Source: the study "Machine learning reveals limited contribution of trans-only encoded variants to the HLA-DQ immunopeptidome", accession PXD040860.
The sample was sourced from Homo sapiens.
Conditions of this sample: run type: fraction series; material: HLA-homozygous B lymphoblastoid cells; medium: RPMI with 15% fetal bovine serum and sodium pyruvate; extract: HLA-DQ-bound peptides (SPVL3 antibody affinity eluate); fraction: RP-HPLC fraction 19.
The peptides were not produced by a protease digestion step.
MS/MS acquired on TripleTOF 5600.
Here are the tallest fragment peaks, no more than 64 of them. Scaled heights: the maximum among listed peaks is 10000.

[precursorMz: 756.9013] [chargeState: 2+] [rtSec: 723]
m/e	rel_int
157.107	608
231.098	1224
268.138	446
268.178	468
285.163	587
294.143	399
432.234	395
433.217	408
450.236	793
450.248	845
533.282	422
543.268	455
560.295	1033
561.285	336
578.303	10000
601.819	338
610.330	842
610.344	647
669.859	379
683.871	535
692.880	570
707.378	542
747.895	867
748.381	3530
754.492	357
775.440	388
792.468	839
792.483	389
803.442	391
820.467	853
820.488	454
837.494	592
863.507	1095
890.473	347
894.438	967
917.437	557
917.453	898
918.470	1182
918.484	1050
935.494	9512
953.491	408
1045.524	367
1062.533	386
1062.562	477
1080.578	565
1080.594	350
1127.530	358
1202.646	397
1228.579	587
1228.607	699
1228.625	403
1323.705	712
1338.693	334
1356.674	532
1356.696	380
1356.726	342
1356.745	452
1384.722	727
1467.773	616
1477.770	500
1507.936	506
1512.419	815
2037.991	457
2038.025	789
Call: RKTSSFLDQRFQ
Confidence: near certain
Mods: none | Mass error: +2.4 ppm | Bond coverage: 10 of 11 | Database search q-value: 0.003 | From protein: Endothelin-converting enzyme 1 (ECE1, P42892) | Location: 400-411 | Taxon: Homo sapiens | Residues the ladder does not order: none
Explained peaks: 294.143 [y2], 450.248 [y3], 578.303 [y4], 953.491 [y7], 1127.530 [y9], 1228.607 [y10], 1356.696 [y11], 707.378 [b6], 820.467 [b7], 935.494 [b8], 610.330 [b10 2+], 683.871 [b11 2+], 432.234 [y3-H2O], 433.217 [y3-NH3], 560.295 [y4-H2O], 561.285 [y4-NH3], 1338.693 [y11-H2O], 268.178 [b2-NH3], 803.442 [b7-NH3], 918.470 [b8-NH3], 1045.524 [b9-H2O], 1202.646 [b10-NH3], 601.819 [b10-NH3 2+], 792.468 [a7], 747.895 [precursor-H2O 2+], 748.381 [precursor-NH3 2+]